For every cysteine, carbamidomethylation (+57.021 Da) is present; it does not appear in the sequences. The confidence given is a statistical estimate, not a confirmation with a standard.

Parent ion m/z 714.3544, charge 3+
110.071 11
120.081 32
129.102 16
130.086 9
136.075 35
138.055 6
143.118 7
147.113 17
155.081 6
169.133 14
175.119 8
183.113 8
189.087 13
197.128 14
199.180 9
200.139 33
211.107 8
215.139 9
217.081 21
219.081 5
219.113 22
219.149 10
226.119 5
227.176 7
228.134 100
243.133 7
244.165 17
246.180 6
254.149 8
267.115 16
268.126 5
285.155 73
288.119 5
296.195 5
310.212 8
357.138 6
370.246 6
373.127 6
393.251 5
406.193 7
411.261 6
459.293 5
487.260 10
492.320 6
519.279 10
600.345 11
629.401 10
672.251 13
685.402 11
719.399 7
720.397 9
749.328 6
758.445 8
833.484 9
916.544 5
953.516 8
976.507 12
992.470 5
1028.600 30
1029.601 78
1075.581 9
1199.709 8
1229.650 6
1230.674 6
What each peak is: y1+ 147.113, y2+ 246.180, y4+ 459.293, y6+ 629.401, y7+ 758.445, y8+ 976.507, y9+ 1075.581, b7+ 749.328, y1-H2O+ 129.102, y1-NH3+ 130.086, y11-CH4SO+ 1229.650, a2+ 267.115, Imm-Y 136.075
Proposed sequence: YMNSGPVVAM(ox)VW(diox)EGLNVVK - speculative, 35%
Neutral mass: 2140.041 Da

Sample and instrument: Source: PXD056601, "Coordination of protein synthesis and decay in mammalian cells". Species: Mus musculus. Enzyme: trypsin. The instrument in this experiment was Orbitrap Exploris 480; ions were fragmented by HCD.